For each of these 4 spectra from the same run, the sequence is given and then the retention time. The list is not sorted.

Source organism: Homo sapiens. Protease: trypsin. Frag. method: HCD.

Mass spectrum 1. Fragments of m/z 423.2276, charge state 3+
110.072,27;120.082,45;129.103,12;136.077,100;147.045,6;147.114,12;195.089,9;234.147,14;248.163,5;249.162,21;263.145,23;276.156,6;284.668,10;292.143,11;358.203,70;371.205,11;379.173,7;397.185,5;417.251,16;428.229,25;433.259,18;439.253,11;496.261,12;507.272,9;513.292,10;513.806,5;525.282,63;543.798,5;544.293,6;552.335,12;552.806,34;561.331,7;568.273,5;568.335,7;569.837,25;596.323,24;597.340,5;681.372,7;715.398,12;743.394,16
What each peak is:
m/z 147.11: y1 +K
m/z 234.15: y2 +S
m/z 371.21: y3 +H
m/z 428.23: y4 +G
m/z 525.28: y5 +P
m/z 263.15: y5^2+
m/z 496.26: y8^2+ +RYF
m/z 552.81: y9^2+ +I
m/z 433.26: b3 +YIR
m/z 596.32: b4 +Y
m/z 743.39: b5 +F
m/z 129.10: y1-18
m/z 507.27: y5-18
m/z 543.80: y9-18^2+
m/z 544.29: y9-17^2+
m/z 249.16: a2
m/z 715.40: a5
m/z 195.09: internal GH
m/z 292.14: internal PGH
m/z 379.17: internal PGHS
m/z 110.07: imm(H)
m/z 120.08: imm(F)
m/z 136.08: imm(Y)
Likeliest peptide: YIRYFPGHSK (confidence 90%)
tR = 20.9 min

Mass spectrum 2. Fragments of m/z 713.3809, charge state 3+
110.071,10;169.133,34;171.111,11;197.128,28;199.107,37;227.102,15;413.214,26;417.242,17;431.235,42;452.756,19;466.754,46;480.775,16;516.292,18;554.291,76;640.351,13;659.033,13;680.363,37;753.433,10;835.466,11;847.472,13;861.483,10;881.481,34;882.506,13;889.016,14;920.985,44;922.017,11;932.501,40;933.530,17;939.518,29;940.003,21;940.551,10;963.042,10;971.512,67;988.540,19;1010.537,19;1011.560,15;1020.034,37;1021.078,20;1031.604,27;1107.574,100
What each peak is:
m/z 413.21: y3 +HEK
m/z 640.35: y5 +NI
m/z 753.43: y6 +L
m/z 881.48: y8 +GA
m/z 1010.54: y9 +E
m/z 1107.57: y10 +P
m/z 554.29: y10^2+
m/z 847.47: y15^2+
m/z 920.99: y16^2+ +F
m/z 971.51: y17^2+ +T
m/z 1020.03: y18^2+ +P
m/z 680.36: y18^3+
m/z 197.13: b2 +VP
m/z 480.78: b8^2+
m/z 516.29: b9^2+ +A
m/z 939.52: y17-64^2+
m/z 169.13: a2
m/z 171.11: internal PT-28
m/z 199.11: internal PT
m/z 227.10: internal PE
m/z 110.07: imm(H)
Likeliest peptide: VPTFVRM(ox)LAPEGALNIHEK (confidence 99%)
tR = 39.2 min

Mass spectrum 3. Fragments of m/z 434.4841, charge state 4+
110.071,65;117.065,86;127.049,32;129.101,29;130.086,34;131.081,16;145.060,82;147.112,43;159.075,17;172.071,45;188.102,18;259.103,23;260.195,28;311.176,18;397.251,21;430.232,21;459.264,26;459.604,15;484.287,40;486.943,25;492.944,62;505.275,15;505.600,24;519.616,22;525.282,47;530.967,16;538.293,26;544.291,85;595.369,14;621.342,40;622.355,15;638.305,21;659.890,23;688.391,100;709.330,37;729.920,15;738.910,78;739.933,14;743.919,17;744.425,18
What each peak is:
m/z 147.11: y1 +K
m/z 260.20: y2 +I
m/z 397.25: y3 +H
m/z 484.29: y4 +S
m/z 621.34: y5 +H
m/z 311.18: y5^2+
m/z 595.37: y10^2+
m/z 659.89: y11^2+ +E
m/z 688.39: y12^2+ +G
m/z 459.26: y12^3+
m/z 738.91: y13^2+ +T
m/z 492.94: y13^3+
m/z 530.97: y14^3+ +N
m/z 145.06: b2 +SG
m/z 259.10: b3 +N
m/z 129.10: y1-18
m/z 130.09: y1-17
m/z 729.92: y13-18^2+
m/z 127.05: b2-18
m/z 117.07: a2
m/z 430.23: precursor-17^4+
m/z 131.08: internal TG-28
m/z 159.08: internal TG
m/z 172.07: internal GN
m/z 110.07: imm(H)
Likeliest peptide: SGNTGELRSVIHSHIK (confidence 99%)
tR = 23.9 min

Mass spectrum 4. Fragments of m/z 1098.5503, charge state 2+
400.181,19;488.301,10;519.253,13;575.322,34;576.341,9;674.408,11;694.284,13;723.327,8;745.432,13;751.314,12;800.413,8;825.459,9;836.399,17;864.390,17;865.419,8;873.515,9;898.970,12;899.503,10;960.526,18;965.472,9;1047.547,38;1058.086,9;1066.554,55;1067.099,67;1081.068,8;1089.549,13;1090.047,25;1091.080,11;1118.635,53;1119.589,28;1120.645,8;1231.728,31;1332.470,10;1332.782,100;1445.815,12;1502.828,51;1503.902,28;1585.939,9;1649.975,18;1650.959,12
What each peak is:
m/z 488.30: y4
m/z 575.32: y5 +S
m/z 674.41: y6 +V
m/z 745.43: y7 +A
m/z 960.53: y9 +SQ
m/z 1047.55: y10 +S
m/z 1445.82: y14
m/z 1502.83: y15 +G
m/z 898.97: y17^2+ +FM(ox)
m/z 400.18: b4
m/z 694.28: b6 +FM(ox)
m/z 751.31: b7 +G
m/z 864.39: b8 +I
m/z 836.40: a8
m/z 1066.55: precursor-64^2+
m/z 1089.55: precursor-18^2+
m/z 1090.05: precursor-17^2+
Likeliest peptide: LGNDFM(ox)GITLASSQAVSNARK (confidence 99%)
tR = 38.3 min